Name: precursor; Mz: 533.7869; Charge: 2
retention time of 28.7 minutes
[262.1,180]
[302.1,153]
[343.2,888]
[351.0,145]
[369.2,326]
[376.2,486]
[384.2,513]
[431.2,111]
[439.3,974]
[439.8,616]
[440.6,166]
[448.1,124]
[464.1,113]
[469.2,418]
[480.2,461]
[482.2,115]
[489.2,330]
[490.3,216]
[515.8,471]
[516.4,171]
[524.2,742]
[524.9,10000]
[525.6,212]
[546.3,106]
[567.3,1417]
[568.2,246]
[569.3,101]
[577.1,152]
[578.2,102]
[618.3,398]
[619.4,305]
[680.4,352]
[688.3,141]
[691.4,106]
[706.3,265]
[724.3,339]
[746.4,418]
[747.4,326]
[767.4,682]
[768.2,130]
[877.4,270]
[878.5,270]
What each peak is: 343.2 y3; 480.2 y4; 567.3 y5; 680.4 y6; 767.4 y7; 384.2 y7++; 469.2 y9++; 724.3 b7; 369.2 b4-H2O; 706.3 b7-H2O; 524.9 precursor-H2O++; 568.2 y5 13C; 768.2 y7 13C
Proposed peptide: EGISISHPAR, probability 90%; or RVSFSIDSR, probability 5%
More than one peptide fits the precursor and some of the fragments.
Modifications: none | Formula: C45H75N15O15 | Mass error: +2.4 ppm | Intensity explained: 67% | Bonds covered: 6 of 9

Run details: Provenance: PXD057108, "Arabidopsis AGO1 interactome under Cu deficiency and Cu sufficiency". The sample was prepared from Arabidopsis thaliana. Conditions of this sample: strain: Col-0; material: seedlings; time: 12 days growth; extract: Strep-Tactin affinity purification of TST-AGO1 complexes. Digestion protease: trypsin. How were the spectra acquired? On Orbitrap Fusion, using CID. MS2 resolution: low (0.5 m/z tolerance).